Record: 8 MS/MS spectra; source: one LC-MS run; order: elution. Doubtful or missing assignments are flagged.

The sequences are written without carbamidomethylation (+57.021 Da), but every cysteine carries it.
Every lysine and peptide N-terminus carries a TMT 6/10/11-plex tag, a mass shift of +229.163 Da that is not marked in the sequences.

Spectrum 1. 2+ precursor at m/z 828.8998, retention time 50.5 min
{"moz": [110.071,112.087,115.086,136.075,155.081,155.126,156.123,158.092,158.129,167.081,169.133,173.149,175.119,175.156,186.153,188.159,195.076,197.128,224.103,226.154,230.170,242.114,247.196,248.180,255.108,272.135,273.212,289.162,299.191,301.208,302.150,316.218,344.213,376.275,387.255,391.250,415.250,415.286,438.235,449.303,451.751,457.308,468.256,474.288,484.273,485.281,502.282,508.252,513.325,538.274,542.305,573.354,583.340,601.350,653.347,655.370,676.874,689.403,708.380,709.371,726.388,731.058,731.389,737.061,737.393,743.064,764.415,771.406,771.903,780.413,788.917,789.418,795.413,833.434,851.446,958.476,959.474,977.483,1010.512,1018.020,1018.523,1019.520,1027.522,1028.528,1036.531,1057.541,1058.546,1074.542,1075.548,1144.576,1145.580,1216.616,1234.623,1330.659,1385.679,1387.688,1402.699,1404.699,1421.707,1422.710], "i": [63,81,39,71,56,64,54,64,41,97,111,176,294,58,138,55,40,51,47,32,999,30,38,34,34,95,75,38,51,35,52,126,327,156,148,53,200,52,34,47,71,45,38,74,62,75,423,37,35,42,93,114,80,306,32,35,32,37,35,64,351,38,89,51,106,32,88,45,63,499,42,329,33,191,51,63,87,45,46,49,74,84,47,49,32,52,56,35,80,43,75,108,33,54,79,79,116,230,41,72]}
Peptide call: NASVYS(ph)PSGPVNR
Conf.: very high, 99%
Mods: phosphorylation on S6
Formula: C65[13C]4H111N19[15N]O25P
Error: -1.3 ppm
Protein's organism: Homo sapiens
Fragment assignments: 112.087: imm(R-NH3); 136.075: imm(Y); 158.092: y1-NH3; 175.119: y1; 224.103: int(PSG-H2O); 230.170: cleaved tag; 242.114: int(PSG); 272.135: y2-NH3; 289.162: y2; 316.218: a1; 344.213: b1; 387.255: a2; 415.250: b2; 438.235: int(PSGPV); 468.256: y4-NH3; 474.288: a3; 484.273: b3-H2O; 485.281: y4; 502.282: b3; 542.305: y5; 573.354: a4; 583.340: b4-H2O; 601.350: b4; 708.380: y7-H2O; 726.388: y7; 764.415: b5; 795.413: y8-H3PO4; 833.434: b6-H3PO4; 958.476: y9-H3PO4; 1057.541: y10-H3PO4; 1058.546: y10-H3PO4 M+1; 1074.542: b9-H3PO4; 1144.576: y11-H3PO4

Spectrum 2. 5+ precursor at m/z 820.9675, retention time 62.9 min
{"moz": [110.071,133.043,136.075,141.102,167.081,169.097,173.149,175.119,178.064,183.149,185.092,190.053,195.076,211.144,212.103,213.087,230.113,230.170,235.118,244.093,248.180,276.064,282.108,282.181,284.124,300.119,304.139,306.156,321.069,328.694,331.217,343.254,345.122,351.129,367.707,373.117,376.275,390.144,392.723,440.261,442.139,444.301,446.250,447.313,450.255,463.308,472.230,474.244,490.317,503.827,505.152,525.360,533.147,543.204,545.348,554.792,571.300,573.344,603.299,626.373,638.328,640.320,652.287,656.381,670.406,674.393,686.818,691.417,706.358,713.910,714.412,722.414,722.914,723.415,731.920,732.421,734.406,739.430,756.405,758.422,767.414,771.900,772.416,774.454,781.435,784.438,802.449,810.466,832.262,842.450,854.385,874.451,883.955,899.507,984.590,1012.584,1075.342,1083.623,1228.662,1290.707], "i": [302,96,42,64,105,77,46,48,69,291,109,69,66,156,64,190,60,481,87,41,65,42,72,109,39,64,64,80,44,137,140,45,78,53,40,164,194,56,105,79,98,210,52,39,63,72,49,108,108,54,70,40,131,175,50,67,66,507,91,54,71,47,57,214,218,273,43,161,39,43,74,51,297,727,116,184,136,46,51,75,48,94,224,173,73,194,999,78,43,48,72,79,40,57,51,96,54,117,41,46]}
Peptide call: TLETQPLAPDCCPSDQDPAPAHPS(ph)PHAS(ph)PM(ox)NK
Conf.: high, 90%
Mods: phosphorylation on S24, phosphorylation on S28 and oxidation on M30
Formula: C161[13C]8H266N44[15N]2O62P2S3
Error: +2.2 ppm
Protein's organism: Homo sapiens
Fragment assignments: 110.071: imm(H); 133.043: imm(C(cam)); 230.170: cleaved tag; 282.108: int(PSD-H2O); 282.181: int(PLA); 284.124: int(APD); 300.119: int(PSD); 306.156: int(PAH); 331.217: b1; 345.122: int(CPS); 367.707: y4^2; 373.117: int(PDC); 376.275: y1; 444.301: b2; 474.244: int(PAPAH); 490.317: y2; 505.152: int(CCPS); 533.147: int(PDCC); 543.204: int(PSDQD); 545.348: a3; 554.792: y8-H3PO4^2; 571.300: int(PAPAHP); 573.344: b3; 656.381: b4-H2O; 670.406: y4-CH4SO; 674.393: b4; 686.818: y10-H3PO4^2; 734.406: y4; 774.454: a5; 784.438: b5-H2O; 802.449: b5; 899.507: b6; 984.590: a7; 1012.584: b7; 1083.623: b8

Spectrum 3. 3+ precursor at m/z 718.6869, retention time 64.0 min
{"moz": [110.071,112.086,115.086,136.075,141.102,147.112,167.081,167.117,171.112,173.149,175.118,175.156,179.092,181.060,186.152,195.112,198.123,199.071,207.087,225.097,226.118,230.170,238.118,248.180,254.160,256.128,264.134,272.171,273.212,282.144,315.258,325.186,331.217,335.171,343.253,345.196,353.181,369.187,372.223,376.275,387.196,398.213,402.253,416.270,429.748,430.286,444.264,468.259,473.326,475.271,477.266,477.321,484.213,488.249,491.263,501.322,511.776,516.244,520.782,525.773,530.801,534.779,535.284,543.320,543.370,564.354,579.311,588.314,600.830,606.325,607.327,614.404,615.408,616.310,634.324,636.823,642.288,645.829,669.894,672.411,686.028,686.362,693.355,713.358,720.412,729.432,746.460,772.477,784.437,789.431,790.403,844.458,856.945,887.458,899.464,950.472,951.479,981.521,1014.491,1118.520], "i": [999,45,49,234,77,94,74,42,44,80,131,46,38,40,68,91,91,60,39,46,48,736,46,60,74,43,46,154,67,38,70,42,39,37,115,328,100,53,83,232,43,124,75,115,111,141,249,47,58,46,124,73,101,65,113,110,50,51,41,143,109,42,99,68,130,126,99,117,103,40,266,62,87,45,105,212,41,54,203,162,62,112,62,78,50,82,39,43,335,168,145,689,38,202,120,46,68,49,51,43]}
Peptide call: DVYLS(ph)PRDDGYSTK
Conf.: very high, 99%
Mods: phosphorylation on S5
Formula: C86[13C]8H147N20[15N]2O33P
Error: -2.7 ppm
Fragment assignments: 112.086: imm(R-NH3); 136.075: imm(Y); 230.170: cleaved tag; 345.196: b1; 369.187: int(PRD); 376.275: y1; 416.270: a2; 444.264: b2; 477.321: y2; 484.213: int(PRDD); 564.354: y3; 579.311: b8-H3PO4^2; 607.327: b3; 634.324: y9^2; 636.823: b9-H3PO4^2; 686.028: parent-H3PO4^3; 686.362: parent-H3PO4^3 M+1; 720.412: b4; 784.437: y5; 789.431: b5-H3PO4; 899.464: y6; 1014.491: y7

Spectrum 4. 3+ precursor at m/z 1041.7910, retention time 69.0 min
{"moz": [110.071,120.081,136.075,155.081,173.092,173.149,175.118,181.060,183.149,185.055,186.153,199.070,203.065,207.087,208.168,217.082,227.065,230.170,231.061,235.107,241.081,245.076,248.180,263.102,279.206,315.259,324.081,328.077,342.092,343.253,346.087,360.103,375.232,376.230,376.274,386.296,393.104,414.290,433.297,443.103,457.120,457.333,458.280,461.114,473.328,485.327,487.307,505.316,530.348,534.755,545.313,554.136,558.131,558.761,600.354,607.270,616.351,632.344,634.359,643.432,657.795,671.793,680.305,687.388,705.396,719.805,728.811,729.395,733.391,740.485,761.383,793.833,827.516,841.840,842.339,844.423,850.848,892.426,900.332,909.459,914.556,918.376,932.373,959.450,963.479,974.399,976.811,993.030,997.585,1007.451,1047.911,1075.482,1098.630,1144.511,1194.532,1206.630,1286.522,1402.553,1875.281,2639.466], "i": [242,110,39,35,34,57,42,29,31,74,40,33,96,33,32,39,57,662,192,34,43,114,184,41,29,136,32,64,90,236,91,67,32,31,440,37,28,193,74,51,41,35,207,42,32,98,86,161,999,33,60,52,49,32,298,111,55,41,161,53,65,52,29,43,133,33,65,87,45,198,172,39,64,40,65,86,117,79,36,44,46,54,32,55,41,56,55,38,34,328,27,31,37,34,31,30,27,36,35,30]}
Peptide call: LDSSEMDHS(ph)ENEDYTM(ox)SSPLPGK
Conf.: very high, 99%
Mods: phosphorylation on S9 and oxidation on M16
Formula: C121[13C]8H202N29[15N]2O52PS2
Error: +0.3 ppm
Protein's organism: Homo sapiens
Fragment assignments: 110.071: imm(H); 136.075: imm(Y); 155.081: int(PG); 185.055: int(DS-H2O); 199.070: int(SE-H2O); 203.065: int(DS); 217.082: int(SE); 227.065: int(ED-H2O); 230.170: cleaved tag; 245.076: int(ED); 315.259: a1; 343.253: b1; 376.274: y1; 433.297: y2; 458.280: b2; 530.348: y3; 545.313: b3; 607.270: b9-H3PO4^2; 632.344: b4; 643.432: y4; 671.793: b10-H3PO4^2; 728.811: b11-H3PO4^2; 733.391: a5; 740.485: y5; 761.383: b5; 827.516: y6; 850.848: b13-H3PO4^2; 892.426: b6; 914.556: y7; 932.373: b14-H3PO4^2; 997.585: y8-CH4SO; 1007.451: b7; 1098.630: y9-CH4SO; 1144.511: b8

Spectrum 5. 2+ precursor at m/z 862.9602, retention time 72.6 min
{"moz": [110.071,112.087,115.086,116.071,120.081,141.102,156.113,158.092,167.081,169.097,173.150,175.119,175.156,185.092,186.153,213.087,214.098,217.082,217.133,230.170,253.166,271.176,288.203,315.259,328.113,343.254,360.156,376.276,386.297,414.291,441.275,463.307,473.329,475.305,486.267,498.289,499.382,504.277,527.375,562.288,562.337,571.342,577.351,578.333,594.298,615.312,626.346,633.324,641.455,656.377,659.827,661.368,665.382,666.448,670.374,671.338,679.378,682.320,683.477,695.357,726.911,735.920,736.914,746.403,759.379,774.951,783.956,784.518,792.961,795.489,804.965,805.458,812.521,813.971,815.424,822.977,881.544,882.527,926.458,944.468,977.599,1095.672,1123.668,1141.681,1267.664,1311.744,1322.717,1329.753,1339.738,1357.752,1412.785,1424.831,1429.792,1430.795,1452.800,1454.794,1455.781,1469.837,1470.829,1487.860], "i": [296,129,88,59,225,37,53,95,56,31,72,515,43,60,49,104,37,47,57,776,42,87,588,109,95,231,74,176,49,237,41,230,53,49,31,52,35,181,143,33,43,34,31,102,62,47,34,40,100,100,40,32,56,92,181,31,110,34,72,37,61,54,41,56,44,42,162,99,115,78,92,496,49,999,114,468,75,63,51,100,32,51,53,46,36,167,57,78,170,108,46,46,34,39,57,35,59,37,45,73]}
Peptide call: LAIRES(ph)IESEIR
Conf.: very high, 99%
Mods: phosphorylation on S6
Formula: C68[13C]4H127N19[15N]O26P
Error: -0.8 ppm
Protein's organism: Homo sapiens
Fragment assignments: 112.087: imm(R-NH3); 158.092: y1-NH3; 175.119: y1; 217.082: int(ES); 230.170: cleaved tag; 271.176: y2-NH3; 288.203: y2; 315.259: a1; 343.254: b1; 386.297: a2; 414.291: b2; 441.275: b6-H3PO4^2; 486.267: y4-H2O; 499.382: a3; 504.277: y4; 527.375: b3; 562.337: b8-H3PO4^2; 615.312: y5-H2O; 633.324: y5; 666.448: b4-NH3; 670.374: b10-H3PO4^2; 683.477: b4; 726.911: b11-H3PO4^2; 746.403: y6; 784.518: a5; 795.489: b5-NH3; 812.521: b5; 813.971: parent-H3PO4^2; 815.424: y7-H3PO4; 881.544: b6-H3PO4; 944.468: y8-H3PO4; 1123.668: b8-H3PO4; 1339.738: b10-H3PO4

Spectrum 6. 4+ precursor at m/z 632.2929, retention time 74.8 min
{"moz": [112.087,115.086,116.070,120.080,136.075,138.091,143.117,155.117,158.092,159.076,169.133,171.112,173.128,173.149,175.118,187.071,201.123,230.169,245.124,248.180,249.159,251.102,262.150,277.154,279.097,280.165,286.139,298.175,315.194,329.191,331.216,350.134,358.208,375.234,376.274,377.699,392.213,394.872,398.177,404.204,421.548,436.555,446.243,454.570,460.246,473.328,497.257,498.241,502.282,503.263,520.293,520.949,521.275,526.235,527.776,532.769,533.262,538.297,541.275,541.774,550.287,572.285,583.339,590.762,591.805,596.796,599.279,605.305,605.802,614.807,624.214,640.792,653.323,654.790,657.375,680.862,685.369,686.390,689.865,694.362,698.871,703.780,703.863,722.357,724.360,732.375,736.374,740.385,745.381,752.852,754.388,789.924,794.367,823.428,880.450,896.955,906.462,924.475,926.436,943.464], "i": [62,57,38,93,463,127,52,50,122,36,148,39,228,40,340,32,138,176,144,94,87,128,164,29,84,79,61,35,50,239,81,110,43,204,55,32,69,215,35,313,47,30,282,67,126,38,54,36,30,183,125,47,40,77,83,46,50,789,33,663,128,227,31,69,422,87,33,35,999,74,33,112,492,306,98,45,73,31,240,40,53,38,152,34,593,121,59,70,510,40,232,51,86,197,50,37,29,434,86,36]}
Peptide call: TDGS(ph)IS(ph)GDRQPVTVADYISR
Conf.: very high, 99%
Mods: phosphorylation on S4 and phosphorylation on S6
Formula: C97[13C]4H167N28[15N]O42P2
Error: +0.9 ppm
Protein's organism: Homo sapiens
Fragment assignments: 112.087: imm(R-NH3); 136.075: imm(Y); 158.092: y1-NH3; 175.118: y1; 230.169: cleaved tag; 245.124: y2-NH3; 262.150: y2; 280.165: int(PVT-H2O); 286.139: int(VAD); 298.175: int(PVT); 331.216: b1; 350.134: int(ADY); 358.208: y3-NH3; 375.234: y3; 446.243: b2; 503.263: b3; 521.275: y4-NH3; 538.297: y4; 572.285: b4-H3PO4; 590.762: b9-H3PO4^2; 653.323: y5; 654.790: b10-H3PO4^2; 685.369: b5-H3PO4; 694.362: y12-NH3^2; 703.780: b10^2; 724.360: y6; 752.852: b12-H3PO4^2; 823.428: y7; 906.462: y8-H2O; 924.475: y8

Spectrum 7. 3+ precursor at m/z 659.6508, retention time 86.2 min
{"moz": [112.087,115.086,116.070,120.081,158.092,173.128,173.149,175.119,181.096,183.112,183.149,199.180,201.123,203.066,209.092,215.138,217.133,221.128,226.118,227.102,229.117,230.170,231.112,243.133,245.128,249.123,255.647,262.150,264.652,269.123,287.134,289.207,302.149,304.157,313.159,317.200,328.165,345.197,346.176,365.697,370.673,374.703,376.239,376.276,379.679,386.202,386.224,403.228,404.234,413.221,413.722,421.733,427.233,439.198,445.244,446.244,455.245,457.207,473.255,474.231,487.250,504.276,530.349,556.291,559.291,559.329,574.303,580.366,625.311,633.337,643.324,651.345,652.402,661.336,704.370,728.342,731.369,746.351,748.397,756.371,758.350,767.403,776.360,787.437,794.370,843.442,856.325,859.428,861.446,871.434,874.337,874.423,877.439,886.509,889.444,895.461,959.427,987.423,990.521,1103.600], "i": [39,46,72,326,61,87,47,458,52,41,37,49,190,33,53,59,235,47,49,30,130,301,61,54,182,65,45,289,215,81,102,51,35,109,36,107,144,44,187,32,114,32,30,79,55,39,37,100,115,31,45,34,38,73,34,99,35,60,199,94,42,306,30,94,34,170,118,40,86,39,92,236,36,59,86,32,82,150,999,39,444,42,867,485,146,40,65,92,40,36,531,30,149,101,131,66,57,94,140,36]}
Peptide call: SSS(ph)TSDILEPFTVER
Conf.: moderate, 65%
Close rivals: SSST(ph)SDILEPFTVER (very low, 25%); SSSTS(ph)DILEPFTVER (very low, 5%)
Protein's organism: Homo sapiens
Fragment assignments under the best match: 112.087: imm(R-NH3); 120.081: imm(F); 158.092: y1-NH3; 173.128: int(TV-CO); 175.119: y1; 183.112: int(TV-H2O); 201.123: int(TV); 203.066: int(SD); 209.092: int(EP-H2O); 215.138: int(LE-CO); 217.133: int(PF-CO); 221.128: int(FT-CO); 227.102: int(EP); 229.117: int(DI); 230.170: cleaved tag; 231.112: int(FT-H2O); 243.133: int(LE); 245.128: int(PF); 249.123: int(FT); 287.134: y2-NH3; 289.207: a1; 304.157: y2; 317.200: b1; 328.165: int(PFT-H2O); 346.176: int(PFT); 365.697: y6-H2O^2; 374.703: y6^2; 376.239: a2; 386.202: y3-NH3; 386.224: b2-H2O; 403.228: y3; 404.234: b2; 445.244: int(PFTV); 473.255: b3-H3PO4; 487.250: y4-NH3; 504.276: y4; 574.303: b4-H3PO4; 633.337: y5-H2O; 651.345: y5; 661.336: b5-H3PO4; 731.369: y6-NH3; 748.397: y6; 776.360: b6-H3PO4; 856.325: b6-H2O; 859.428: y7-H2O; 874.337: b6; 877.439: y7; 889.444: b7-H3PO4; 959.427: a7; 987.423: b7; 990.521: y8; 1103.600: y9

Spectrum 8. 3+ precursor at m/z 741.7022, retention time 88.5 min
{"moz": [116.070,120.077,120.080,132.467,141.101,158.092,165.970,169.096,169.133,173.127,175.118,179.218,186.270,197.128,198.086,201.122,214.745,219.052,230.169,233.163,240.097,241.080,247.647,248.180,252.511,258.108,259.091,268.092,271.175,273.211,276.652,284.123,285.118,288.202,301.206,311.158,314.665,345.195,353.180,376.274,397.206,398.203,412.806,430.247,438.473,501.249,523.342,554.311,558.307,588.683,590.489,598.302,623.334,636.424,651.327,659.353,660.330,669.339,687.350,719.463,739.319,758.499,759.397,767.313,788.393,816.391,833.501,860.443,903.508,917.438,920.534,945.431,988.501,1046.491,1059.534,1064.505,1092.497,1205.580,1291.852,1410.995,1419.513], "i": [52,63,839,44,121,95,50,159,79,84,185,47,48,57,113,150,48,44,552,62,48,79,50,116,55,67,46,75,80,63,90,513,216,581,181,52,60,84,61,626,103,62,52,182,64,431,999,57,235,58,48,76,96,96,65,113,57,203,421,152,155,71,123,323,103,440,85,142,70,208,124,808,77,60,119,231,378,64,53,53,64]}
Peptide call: AEQEEEFISNT(ph)LFK
Conf.: high, 95%
Mods: phosphorylation on T11
Formula: C91[13C]8H154N19[15N]2O34P
Error: -3.0 ppm
Protein's organism: Homo sapiens
Fragment assignments: 120.080: imm(F); 173.127: int(IS-CO); 201.122: int(IS); 230.169: cleaved tag; 240.097: int(EQ-H2O); 241.080: int(EE-H2O); 258.108: int(EQ); 259.091: int(EE); 273.211: a1; 301.206: b1; 376.274: y1; 430.247: b2; 501.249: y6-NH3^2; 523.342: y2; 558.307: b3; 636.424: y3; 659.353: a4; 669.339: b4-H2O; 687.350: b4; 719.463: y4-H3PO4; 788.393: a5; 816.391: b5; 833.501: y5-H3PO4; 917.438: a6; 920.534: y6-H3PO4; 945.431: b6; 1064.505: a7; 1092.497: b7; 1205.580: b8

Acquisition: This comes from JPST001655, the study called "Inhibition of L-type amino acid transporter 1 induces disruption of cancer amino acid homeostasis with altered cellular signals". Derived from Homo sapiens. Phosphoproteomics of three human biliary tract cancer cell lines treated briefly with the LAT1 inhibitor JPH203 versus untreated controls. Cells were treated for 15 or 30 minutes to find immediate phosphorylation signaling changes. The sample: material: biliary tract cancer cells; strain: KKU-100; time: 15 min; extract: Fe(III)-IMAC phosphopeptide enrichment. The proteins had been digested by trypsin. MS/MS acquired on Q Exactive.